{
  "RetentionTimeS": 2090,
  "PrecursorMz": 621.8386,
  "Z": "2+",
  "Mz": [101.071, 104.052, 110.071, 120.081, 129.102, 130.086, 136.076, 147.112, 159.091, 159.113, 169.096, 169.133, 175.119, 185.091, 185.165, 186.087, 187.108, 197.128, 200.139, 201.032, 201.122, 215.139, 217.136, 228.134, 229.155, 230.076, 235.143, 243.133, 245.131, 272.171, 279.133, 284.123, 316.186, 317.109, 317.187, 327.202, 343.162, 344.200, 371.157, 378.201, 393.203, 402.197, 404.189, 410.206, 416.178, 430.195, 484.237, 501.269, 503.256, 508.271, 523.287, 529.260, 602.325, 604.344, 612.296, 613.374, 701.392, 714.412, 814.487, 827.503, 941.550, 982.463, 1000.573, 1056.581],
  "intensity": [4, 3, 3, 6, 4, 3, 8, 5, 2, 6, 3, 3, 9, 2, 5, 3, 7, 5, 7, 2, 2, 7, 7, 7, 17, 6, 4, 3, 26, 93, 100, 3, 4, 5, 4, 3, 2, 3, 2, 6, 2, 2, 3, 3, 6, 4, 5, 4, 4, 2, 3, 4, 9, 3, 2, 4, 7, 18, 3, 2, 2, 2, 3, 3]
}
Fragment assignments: a2 (159.113), b2-H2O (169.096), y1 (175.119), b2 (187.108), y2 (272.171), b3-H2O (284.123), internal SDN (317.109), internal DNI (343.162), b4 (416.178), internal SDNI (430.195), a5 (501.269), b5 (529.260), b6-H2O (612.296), y5 (613.374), y6 (714.412), y7 (827.503), y8 (941.550), y9 (1056.581)
ID: VSDNITLLDPR
Confidence in the match: high
Alternative assignments: none
Elemental formula: C53H91N15O19
Precursor error: +0.9 ppm
Matched intensity: 36%
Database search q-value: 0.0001
Measured neutral mass: 1241.663 Da
Residues whose order the peaks leave open: V1-S2, L7-D9

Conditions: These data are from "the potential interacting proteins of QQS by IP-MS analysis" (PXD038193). Species sampled: Arabidopsis thaliana. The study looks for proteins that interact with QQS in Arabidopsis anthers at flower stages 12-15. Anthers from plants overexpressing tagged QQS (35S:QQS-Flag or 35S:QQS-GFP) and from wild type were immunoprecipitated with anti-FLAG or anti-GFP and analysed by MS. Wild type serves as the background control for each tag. The sample: material: anthers; time: flower stage 12-15; genotype: QQS overexpression (35S:QQS-GFP); extract: anti-GFP immunoprecipitation. Proteolysis: trypsin. Fragmentation was carried out by HCD, with LTQ as the instrument.